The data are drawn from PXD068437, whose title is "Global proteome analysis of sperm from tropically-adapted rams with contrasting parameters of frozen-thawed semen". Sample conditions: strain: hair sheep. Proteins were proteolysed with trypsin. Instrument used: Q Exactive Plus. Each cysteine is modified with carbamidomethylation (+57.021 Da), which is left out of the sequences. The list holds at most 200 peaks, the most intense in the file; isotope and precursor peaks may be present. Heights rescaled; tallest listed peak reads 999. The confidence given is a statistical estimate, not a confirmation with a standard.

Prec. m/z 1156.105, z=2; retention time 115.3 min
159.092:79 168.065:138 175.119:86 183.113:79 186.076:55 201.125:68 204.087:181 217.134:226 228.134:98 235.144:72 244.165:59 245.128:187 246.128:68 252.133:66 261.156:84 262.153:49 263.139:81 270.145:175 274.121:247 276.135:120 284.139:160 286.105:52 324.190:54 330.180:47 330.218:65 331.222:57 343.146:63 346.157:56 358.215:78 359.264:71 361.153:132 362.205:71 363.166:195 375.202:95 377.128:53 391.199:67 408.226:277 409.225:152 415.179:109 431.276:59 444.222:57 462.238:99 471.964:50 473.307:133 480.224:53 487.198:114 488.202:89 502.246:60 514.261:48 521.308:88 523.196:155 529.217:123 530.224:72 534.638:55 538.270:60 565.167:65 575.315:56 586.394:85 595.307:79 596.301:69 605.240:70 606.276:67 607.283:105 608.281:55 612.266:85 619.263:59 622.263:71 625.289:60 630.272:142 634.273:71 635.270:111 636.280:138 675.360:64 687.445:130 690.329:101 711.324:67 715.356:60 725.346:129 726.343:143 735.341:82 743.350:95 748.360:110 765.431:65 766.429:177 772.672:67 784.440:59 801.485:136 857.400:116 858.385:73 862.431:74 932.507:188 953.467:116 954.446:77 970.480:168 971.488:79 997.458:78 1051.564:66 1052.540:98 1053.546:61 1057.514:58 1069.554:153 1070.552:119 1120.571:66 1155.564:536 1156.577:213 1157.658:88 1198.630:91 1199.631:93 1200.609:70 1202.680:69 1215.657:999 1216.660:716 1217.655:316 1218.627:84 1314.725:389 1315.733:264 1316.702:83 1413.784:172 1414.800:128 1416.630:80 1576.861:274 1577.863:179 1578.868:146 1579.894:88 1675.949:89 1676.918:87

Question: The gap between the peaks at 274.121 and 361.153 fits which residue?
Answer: The gap comes to 87.032. The residue that fits is serine (S), residue mass 87.032.

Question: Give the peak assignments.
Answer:
159.09,immonium W
246.13,a(2)+
274.12,b(2)+
343.15,b(3)-H2O+
359.26,y(3)+
361.15,b(3)+
362.21,int(VYV)
363.17,int(SFQ)
375.20,int(FQV)
391.20,int(QVY)
415.18,int(PWM)
473.31,y(4)+
523.20,int(CSFQ)
586.39,y(5)+
608.28,a(5)+
619.26,b(5)-NH3+
630.27,int(PWMNT)
636.28,b(5)+
687.45,y(6)+
735.34,b(6)+
743.35,int(PWMNTI)
784.44,y(7)-NH3+
801.49,y(7)+
932.51,y(8)+
1198.63,y(10)-NH3+
1199.63,y(10)-NH3+ 13C
1215.66,y(10)+
1216.66,y(10)+ 13C
1217.66,y(10)+ 13C2
1314.73,y(11)+
1315.73,y(11)+ 13C
1413.78,y(12)+
1414.80,y(12)+ 13C
1576.86,y(13)+
1577.86,y(13)+ 13C
1578.87,y(13)+ 13C2
1675.95,y(14)+

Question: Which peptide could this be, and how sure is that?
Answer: LCSFQVYVVPWMNTINLVK
Est. probability: 99%

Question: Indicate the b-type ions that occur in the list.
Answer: b2, b3, b5 and b6.

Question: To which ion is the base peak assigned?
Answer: Identity of m/z 1215.657: y(10)+ - the last 10 residues (PWMNTINLVK), charge 1+.

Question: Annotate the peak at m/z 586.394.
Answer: The identity of the m/z 586.394 peak is y(5)+: the last 5 residues (INLVK), charge 1+.